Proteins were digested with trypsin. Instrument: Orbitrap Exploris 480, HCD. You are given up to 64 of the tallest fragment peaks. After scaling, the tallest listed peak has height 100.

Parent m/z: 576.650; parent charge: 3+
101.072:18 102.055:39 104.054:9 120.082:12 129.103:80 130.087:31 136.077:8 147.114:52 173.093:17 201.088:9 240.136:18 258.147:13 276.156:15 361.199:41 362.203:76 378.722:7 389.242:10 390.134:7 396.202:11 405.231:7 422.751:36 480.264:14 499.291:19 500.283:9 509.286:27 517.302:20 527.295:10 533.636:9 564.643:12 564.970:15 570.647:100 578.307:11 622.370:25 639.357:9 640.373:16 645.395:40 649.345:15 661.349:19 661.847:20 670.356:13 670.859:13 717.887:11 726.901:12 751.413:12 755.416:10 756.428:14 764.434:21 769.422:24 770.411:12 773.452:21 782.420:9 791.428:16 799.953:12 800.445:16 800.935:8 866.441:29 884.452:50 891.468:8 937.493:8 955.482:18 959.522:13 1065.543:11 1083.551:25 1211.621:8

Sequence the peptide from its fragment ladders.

With a charge of 3+, the precursor at m/z 576.650 amounts to 1726.928 Da as a neutral molecule.

y series from the C-terminal end, starting value H2O + H+ (19.018):
y1 147.114: +128.096 = K
y2 276.156: +129.042 = E
y3 389.242: +113.086 = L/I
y4 517.302: +128.060 = Q
y5 645.395: +128.093 = K
y6 773.452: +128.057 = Q
y 959.522: +186.070 = a gap (could be W, or A + D, or E + G, in either order)
Mass difference, last y ion to MH+: 768.41 = residues not identified by this step

In the b series, reading runs from the N-terminus and begins at a proton (1.007):
b2 201.088: +200.081 = a gap (could be A + E, or C + P, in either order)
b 527.295: +326.207 = residues not identified by this step
b 640.373: +113.078 = L/I
b 769.422: +129.049 = E
b 884.452: +115.030 = D
b 955.482: +71.030 = A
b 1083.551: +128.069 = Q

What the steps support is (200.081 Da)(326.207 Da)LEDAQKQLEK; they leave the rest open. L is written for L/I.

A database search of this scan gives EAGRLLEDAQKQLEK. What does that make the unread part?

200.081 Da is EA, whose residues add up to 200.080.
326.207 Da is GRL, whose residues add up to 326.207.
Whole peptide: calculated 1726.921 Da, measured 1726.928.

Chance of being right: 0.99
Explained peaks: {"101.072": "immonium Q", "102.055": "a(1)", "129.103": "y(1)-H2O", "130.087": "y(1)-NH3", "147.114": "y(1)", "173.093": "a(2)", "201.088": "b(2)", "258.147": "y(2)-H2O", "276.156": "y(2)", "378.722": "y(6)-NH3^2", "389.242": "y(3)", "396.202": "b(4)-H2O", "422.751": "y(7)^2", "480.264": "y(8)^2", "499.291": "y(4)-H2O", "500.283": "y(4)-NH3", "509.286": "b(5)-H2O", "517.302": "y(4)", "527.295": "b(5)", "533.636": "y(14)^3", "570.647": "prec-H2O^3", "622.370": "b(6)-H2O", "640.373": "b(6)", "645.395": "y(5)", "661.349": "b(12)-H2O^2", "661.847": "b(12)-NH3^2", "670.356": "b(12)^2", "670.859": "b(12)^2+i", "717.887": "b(13)-H2O^2", "726.901": "b(13)^2", "751.413": "b(7)-H2O", "755.416": "y(13)-H2O^2", "756.428": "y(6)-NH3", "764.434": "y(13)^2", "769.422": "b(7)", "773.452": "y(6)", "782.420": "b(14)-H2O^2", "791.428": "b(14)^2", "799.953": "y(14)^2", "866.441": "b(8)-H2O", "884.452": "b(8)", "937.493": "b(9)-H2O", "955.482": "b(9)", "959.522": "y(8)", "1065.543": "b(10)-H2O", "1083.551": "b(10)"}